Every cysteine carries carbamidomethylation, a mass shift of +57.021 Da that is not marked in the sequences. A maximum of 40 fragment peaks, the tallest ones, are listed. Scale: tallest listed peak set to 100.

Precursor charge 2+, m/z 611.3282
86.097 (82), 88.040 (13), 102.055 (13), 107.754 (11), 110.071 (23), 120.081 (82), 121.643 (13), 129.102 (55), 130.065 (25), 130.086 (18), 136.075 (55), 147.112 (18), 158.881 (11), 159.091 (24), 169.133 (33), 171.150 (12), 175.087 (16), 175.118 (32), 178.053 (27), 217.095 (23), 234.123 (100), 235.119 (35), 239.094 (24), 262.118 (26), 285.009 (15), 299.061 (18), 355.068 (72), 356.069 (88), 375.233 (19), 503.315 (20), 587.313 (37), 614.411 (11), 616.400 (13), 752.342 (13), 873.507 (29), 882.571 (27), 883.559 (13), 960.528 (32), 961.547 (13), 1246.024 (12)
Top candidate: NFSGAEISGLVK (confidence 90%)
Formula: C54H88N14O18
Calculated monoisotopic mass: 1220.6401 Da
Error: +1.4 ppm
Bonds covered: 5 of 11
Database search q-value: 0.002
Protein match: Vesicular-fusion protein SEC18 (ASPBRDRAFT_51665, A0A1L9UWL6)
Position in protein: 508-519
Organism: Aspergillus brasiliensis
Residues the ladder does not order: N1-F2, G4-E6, S8-V11
Explained peaks: 86.097 L/I immonium; 102.055 E immonium; 120.081 F immonium; 129.102 y(1)-H2O; 130.086 y(1)-NH3; 147.112 y(1); 234.123 a(2); 262.118 b(2); 503.315 y(5); 616.400 y(6); 873.507 y(9); 960.528 y(10)

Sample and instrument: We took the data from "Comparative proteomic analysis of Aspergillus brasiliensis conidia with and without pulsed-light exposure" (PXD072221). organism=Aspergillus brasiliensis CBS 101740. Protease: trypsin. Acquisition instrument: Q Exactive HF.